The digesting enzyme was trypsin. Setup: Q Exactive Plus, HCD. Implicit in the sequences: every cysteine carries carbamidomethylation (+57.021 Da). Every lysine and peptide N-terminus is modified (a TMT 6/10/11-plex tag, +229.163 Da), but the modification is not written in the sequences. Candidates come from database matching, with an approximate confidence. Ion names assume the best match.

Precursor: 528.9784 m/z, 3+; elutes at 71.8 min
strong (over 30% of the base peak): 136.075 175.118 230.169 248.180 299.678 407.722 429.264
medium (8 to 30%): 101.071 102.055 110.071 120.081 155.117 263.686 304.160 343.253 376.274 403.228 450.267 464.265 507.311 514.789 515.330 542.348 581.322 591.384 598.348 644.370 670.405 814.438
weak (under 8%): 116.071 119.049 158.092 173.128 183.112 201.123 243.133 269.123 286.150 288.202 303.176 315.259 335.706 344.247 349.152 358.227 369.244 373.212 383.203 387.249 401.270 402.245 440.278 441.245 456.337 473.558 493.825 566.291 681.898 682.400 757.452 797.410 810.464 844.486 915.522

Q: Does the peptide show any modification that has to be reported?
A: None.

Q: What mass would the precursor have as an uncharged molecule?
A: Take the m/z, subtract 1.00728, multiply what remains by 3, and you get 1583.913 Da.

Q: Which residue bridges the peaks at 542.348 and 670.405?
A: Gap: 128.057 | Match: glutamine (Q) | Residue mass: 128.059

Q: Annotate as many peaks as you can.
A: 101.071: imm. Q | 102.055: imm. E | 158.092: y1-NH3 | 175.118: y1 | 230.169: tag ion | 286.150: y2-NH3 | 303.176: y2 | 358.227: b2 | 401.270: a3 | 402.245: y3 | 429.264: b3 | 515.330: y4 | 542.348: b4 | 644.370: y5 | 670.405: b5 | 757.452: y6 | 810.464: b7-H2O | 844.486: y7 | 915.522: y8

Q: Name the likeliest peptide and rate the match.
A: AGALQASLELVQR [99%]

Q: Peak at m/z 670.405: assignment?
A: At m/z 670.405 the ion is b5, which denotes the first 5 residues (AGALQ), charge 1+.

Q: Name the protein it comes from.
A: snRNA-activating protein complex subunit 4 (Snapc4, Q8BP86), residues 1195 to 1207.

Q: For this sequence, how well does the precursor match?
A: Taking 528.9805 as the calculated m/z, the error equals -4.0 ppm.